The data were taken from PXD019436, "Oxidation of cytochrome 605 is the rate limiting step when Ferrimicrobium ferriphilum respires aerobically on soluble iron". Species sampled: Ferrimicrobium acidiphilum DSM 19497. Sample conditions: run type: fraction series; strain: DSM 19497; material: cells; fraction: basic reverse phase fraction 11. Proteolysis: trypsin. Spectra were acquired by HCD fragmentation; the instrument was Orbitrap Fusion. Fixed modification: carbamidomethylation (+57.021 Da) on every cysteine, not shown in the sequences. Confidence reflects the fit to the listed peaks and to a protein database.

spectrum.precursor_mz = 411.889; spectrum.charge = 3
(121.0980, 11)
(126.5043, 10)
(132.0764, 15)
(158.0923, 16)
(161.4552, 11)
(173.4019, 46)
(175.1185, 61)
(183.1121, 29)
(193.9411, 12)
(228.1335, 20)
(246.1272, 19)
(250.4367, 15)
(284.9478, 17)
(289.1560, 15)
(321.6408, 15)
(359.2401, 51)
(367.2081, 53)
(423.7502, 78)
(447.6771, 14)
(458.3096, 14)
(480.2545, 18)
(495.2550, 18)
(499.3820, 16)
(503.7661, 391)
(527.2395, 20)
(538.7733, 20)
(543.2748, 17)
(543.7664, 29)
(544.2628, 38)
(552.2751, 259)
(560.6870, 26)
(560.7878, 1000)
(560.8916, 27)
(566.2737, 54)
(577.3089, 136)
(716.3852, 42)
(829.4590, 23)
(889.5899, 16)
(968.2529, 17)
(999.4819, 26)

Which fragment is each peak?
158.0923 y(1)-NH3 | 175.1185 y(1) | 228.1335 b(2) | 289.1560 y(5)++ | 367.2081 y(6)++ | 423.7502 y(7)++ | 480.2545 y(4) | 495.2550 y(8)-NH3++ | 503.7661 y(8)++ | 544.2628 int(NCIR) | 552.2751 y(9)-NH3++ | 560.7878 y(9)++ | 577.3089 y(5) | 716.3852 y(6)-NH3 | 829.4590 y(7)-NH3

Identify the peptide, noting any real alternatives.
INCIRPFGTR [confident]

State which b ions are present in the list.
b2.

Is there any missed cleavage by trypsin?
Missed cleavages: none.